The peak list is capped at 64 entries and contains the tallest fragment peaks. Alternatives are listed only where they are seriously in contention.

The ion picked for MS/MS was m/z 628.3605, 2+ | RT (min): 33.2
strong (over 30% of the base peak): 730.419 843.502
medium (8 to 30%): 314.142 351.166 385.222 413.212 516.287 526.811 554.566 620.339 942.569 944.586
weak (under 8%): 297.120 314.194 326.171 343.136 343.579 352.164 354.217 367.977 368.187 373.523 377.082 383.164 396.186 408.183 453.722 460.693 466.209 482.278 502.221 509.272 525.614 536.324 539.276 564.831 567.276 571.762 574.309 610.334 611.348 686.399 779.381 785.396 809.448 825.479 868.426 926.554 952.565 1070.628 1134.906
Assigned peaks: 297.120 is b3-NH3 | 314.142 is b3 | 385.222 is y3-NH3 | 396.186 is b4-NH3 | 413.212 is b4 | 509.272 is b5-NH3 | 516.287 is y4 | 526.811 is y9-H2O^2+ | 730.419 is y6 | 843.502 is y7 | 942.569 is y8 | 1070.628 is y9
Proposed peptide: ANQVLTLNNLR
How sure: 0.99
Mods: none
Monoisotopic mass: 1254.7044 Da
Mass error: +1.6 ppm
Bond coverage: 5 of 10
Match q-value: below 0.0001
Source protein: Glutamate synthase [NADPH] large chain (gltB, A0A0H3CDU5)
Species: Caulobacter vibrioides
Termini: one end was not made by the enzyme
Order not shown by the fragments: A1-N2, T6-L7, N8-R11

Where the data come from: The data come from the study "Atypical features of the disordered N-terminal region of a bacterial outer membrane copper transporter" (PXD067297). The analysed material came from Caulobacter vibrioides NA1000. The sample: strain: NA1000; medium: PYE. The protein sample was treated with trypsin for digestion. Analysis was carried out on timsTOF Pro.